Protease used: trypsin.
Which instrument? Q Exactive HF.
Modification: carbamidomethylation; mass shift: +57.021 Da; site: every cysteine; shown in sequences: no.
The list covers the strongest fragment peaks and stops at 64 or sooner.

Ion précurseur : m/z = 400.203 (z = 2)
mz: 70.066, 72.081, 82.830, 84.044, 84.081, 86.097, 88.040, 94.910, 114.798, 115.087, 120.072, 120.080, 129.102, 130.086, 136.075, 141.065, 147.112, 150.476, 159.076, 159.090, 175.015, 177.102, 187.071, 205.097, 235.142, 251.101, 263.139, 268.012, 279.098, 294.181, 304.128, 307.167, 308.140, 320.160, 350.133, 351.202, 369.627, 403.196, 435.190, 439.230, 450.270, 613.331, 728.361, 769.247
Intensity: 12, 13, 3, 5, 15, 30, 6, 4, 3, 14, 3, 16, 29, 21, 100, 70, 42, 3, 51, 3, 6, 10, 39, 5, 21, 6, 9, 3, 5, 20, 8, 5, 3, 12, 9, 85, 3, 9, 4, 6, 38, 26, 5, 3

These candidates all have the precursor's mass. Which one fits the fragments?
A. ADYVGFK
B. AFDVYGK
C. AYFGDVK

Choose A, ADYVGFK. Series b and y, matched ions: 9 for A, 2 for B and 2 for C.

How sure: 99%
Ion assignments:
ion	m/z
imm(Y)	136.075
y3	351.202
a2	159.076
y1	147.112
b2	187.071
y4	450.270
y1-H2O	129.102
y5	613.331
internal YV-CO	235.142
y1-NH3	130.086
y2	294.181
imm(F)	120.080
imm(K-NH3)	84.081
imm(V)	72.081
internal YVG	320.160
internal GF-CO	177.102
b3	350.133
internal YV	263.139
internal DY-CO	251.101
imm(D)	88.040
internal GF	205.097
y5(2+)	307.167
y6	728.361
internal DY	279.098